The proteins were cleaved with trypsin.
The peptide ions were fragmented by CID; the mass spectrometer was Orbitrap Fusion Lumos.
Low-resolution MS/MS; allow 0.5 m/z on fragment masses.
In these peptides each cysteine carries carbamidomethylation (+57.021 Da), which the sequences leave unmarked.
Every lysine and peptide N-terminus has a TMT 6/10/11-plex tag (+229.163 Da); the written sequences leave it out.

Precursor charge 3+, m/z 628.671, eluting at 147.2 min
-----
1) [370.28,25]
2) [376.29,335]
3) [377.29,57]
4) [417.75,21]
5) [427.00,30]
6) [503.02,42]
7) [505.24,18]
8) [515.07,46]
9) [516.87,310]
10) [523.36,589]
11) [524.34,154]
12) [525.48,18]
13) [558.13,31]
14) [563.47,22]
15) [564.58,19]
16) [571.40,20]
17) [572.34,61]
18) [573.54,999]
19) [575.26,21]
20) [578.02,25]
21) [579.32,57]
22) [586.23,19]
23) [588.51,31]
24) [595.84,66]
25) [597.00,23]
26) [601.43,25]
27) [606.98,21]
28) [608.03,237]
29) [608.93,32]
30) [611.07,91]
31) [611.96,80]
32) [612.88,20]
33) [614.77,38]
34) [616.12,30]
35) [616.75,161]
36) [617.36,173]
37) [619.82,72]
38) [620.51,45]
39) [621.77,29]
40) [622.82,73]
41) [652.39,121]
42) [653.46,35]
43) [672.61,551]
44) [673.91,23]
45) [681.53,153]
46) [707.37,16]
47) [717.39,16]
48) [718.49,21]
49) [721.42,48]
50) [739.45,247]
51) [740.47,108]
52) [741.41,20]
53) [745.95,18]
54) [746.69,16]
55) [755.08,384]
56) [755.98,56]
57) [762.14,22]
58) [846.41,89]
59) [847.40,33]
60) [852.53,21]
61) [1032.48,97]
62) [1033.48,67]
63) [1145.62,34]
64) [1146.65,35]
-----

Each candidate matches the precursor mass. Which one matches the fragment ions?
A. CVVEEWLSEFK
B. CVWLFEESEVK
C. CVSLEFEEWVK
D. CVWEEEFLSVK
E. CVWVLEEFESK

A
Matched b and y ion counts: 12 for A, 1 for B, 1 for C, 1 for D and 4 for E.

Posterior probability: 99%
Peak annotations: 376.29 = y1 +K, 523.36 = y2 +F, 652.39 = y3 +E, 739.45 = y4 +S, 370.28 = y4++, 852.53 = y5 +L, 427.00 = y5++, 717.39 = b4, 846.41 = b5 +E, 1032.48 = b6 +W, 516.87 = b6++, 1145.62 = b7 +L, 573.54 = b7++, 616.75 = b8++ +S, 681.53 = b9++ +E, 755.08 = b10++ +F, 721.42 = y4-H2O, 608.03 = b8-H2O++, 672.61 = b9-H2O++, 377.29 = y1 13C, 524.34 = y2 13C, 653.46 = y3 13C, 740.47 = y4 13C, 847.40 = b5 13C, 1033.48 = b6 13C